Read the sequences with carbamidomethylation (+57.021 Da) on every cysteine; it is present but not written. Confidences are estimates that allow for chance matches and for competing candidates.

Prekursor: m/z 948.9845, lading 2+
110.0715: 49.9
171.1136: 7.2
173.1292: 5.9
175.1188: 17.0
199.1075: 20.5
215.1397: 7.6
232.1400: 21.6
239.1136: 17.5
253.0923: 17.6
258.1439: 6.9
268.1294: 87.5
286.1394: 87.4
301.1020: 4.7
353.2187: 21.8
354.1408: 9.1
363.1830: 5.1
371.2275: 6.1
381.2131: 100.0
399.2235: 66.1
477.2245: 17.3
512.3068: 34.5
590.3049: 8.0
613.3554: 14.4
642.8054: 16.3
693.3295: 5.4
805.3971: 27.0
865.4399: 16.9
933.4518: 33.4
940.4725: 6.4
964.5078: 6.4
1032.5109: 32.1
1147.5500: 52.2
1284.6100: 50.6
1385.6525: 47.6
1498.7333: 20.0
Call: [+27.9949]-GLSILTHDVQSQLNMGR (confidence 85%)
PTMs: formylation on the N-terminus
Molecular formula: C79H133N25O27S
Bonds covered: 14 of 16
Protein: Talin rod domain-containing protein 1 (TLNRD1, Q9H1K6)
Protein positions: 88-104
Protein's organism: Homo sapiens
Measured neutral mass: 1895.954 Da
Peaks accounted for: 175.12 is y1, 232.14 is y2, 363.18 is y3, 477.22 is y4, 590.30 is y5, 805.40 is y7, 933.45 is y8, 1147.55 is y10, 1284.61 is y11, 642.81 is y11++, 1385.65 is y12, 693.33 is y12++, 1498.73 is y13, 199.11 is b2, 286.14 is b3, 399.22 is b4, 512.31 is b5, 613.36 is b6, 865.44 is b8, 964.51 is b9, 268.13 is b3-H2O, 381.21 is b4-H2O, 171.11 is a2, 258.14 is a3, 371.23 is a4, 940.47 is p-NH3++, 215.14 is int. LT, 239.11 is int. TH, 253.09 is int. HD, 354.14 is int. THD, 110.07 is immonium H

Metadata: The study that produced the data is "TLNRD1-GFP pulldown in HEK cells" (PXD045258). Sample origin: Homo sapiens. Conditions of this sample: strain: HEK293T; material: cell lysate; genotype: transient expression of GFP-TLNRD1; treatment: GFP-TLNRD1 bait; medium: DMEM with 10% fetal bovine serum; extract: GFP-Trap pulldown. Proteolysis: trypsin. Tandem mass spectra were obtained on Orbitrap Fusion Lumos by means of HCD fragmentation.